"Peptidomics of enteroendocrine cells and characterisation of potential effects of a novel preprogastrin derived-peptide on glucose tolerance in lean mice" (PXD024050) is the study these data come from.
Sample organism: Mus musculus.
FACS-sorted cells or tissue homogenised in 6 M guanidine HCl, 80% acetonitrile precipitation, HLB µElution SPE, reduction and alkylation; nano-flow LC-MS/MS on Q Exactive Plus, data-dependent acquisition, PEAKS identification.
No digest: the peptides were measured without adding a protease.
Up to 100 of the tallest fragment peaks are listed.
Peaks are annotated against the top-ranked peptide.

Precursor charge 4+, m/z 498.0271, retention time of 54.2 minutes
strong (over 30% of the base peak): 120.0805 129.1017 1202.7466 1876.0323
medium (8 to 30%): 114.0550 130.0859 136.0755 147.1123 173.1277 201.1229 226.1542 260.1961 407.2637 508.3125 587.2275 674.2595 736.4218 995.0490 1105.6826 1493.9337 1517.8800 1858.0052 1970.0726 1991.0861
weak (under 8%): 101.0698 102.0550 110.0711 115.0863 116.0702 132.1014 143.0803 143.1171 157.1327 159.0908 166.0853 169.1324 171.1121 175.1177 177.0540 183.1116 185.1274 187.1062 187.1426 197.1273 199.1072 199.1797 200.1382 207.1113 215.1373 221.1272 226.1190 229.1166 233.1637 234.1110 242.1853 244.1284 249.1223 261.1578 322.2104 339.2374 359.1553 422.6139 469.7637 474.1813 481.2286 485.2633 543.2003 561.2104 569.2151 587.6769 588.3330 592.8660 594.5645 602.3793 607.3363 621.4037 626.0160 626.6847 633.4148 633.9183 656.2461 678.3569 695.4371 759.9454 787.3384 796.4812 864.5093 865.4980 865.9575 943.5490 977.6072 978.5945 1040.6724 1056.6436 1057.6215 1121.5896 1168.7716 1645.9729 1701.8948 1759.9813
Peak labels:
y1 +K	147.1123
y2 +L	260.1961
y3 +F	407.2637
y4 +T	508.3125
y5 +L	621.4037
y6 +D	736.4218
y7 +K	864.5093
y8 +L	977.6072
y9 +K	1105.6826
y10 +P	1202.7466
y13 +DSL	1517.8800
y14 +K	1645.9729
y15³⁺ +D	587.6769
y16 +D	1876.0323
y16³⁺	626.0160
y16⁴⁺	469.7637
b1 +[+42.0106]-A	114.0550
b5	587.2275
b6 +S	674.2595
b7 +L	787.3384
y1-H2O	129.1017
y1-NH3	130.0859
y2-H2O	242.1853
y10-H2O²⁺	592.8660
y16-H2O	1858.0052
b5-H2O	569.2151
b6-H2O	656.2461
precursor²⁺	995.0490
internal SL-CO	173.1277
internal SL-H2O	183.1116
internal LT-CO	187.1426
internal LT-H2O	197.1273
internal SL	201.1229
internal LT	215.1373
internal TF-CO	221.1272
internal PK	226.1542
internal DL	229.1166
internal FL-CO	233.1637
internal DK	244.1284
internal TF	249.1223
internal FL	261.1578
internal LPK	339.2374
internal DDK	359.1553
internal DDKD	474.1813
internal PKLKDL	695.4371
immonium F	120.0805
Proposed sequence: [+42.0106]-ADDKDSLPKLKDLTFLK
ID confidence: high, 99%
Modifications: acetylation on the N-terminus | Elemental formula: C90H149N21O29 | Cleavages seen: 16 of 16 | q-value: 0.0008 | From protein: Predicted gene, 58354 (Gm58354, A0AAQ4VMW9) | Observed mass: 1988.079 Da